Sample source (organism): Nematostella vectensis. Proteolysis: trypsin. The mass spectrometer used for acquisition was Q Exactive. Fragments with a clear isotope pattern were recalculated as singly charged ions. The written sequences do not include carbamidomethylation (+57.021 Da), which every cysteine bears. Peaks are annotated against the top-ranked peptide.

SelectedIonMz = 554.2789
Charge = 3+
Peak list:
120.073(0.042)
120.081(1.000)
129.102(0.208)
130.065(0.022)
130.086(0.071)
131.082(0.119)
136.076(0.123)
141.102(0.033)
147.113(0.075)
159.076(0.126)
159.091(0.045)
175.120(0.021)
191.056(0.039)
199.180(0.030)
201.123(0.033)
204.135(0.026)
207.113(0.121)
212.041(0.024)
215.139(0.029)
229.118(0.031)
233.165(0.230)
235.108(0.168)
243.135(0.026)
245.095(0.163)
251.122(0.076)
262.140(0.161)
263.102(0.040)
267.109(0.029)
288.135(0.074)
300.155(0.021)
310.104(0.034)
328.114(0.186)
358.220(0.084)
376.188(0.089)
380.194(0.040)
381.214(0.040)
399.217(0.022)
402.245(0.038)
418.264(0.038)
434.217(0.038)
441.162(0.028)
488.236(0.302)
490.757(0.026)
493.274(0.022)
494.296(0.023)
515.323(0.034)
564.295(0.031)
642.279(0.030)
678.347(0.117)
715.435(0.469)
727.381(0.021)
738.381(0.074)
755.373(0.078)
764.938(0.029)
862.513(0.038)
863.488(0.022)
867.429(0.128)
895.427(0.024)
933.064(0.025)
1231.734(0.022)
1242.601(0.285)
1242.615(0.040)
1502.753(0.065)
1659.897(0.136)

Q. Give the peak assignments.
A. imm F = 120.081, y1-18 = 129.102, y1-17 = 130.086, a2 = 131.082, y1 = 147.113, b2 = 159.076, internal ID-28 = 201.123, internal SF-28 = 207.113, internal IE-28 = 215.139, internal ID = 229.118, internal SF = 235.108, internal IE = 243.135, y2 = 262.140, internal DF = 263.102, internal EH = 267.109, b3-18 = 288.135, internal FID = 376.188, internal IEH = 380.194, y7^2+ = 434.217, y4 = 488.236, y8^2+ = 490.757, internal IEHL = 493.274, y9^2+ = 564.295, y11^2+ = 678.347, y6 = 738.381, y7 = 867.429, y10 = 1242.601, y12 = 1502.753

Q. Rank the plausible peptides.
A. ASFIDFIEHLPEDK, confident

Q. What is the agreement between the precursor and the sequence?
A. Since the calculated m/z is 554.2788, the error works out to +0.3 ppm.

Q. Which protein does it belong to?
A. IPT/TIG domain-containing protein (NEMVEDRAFT_v1g164975, A7S0M6), residues 78 to 91 (not unique: other genes encoding it, 1).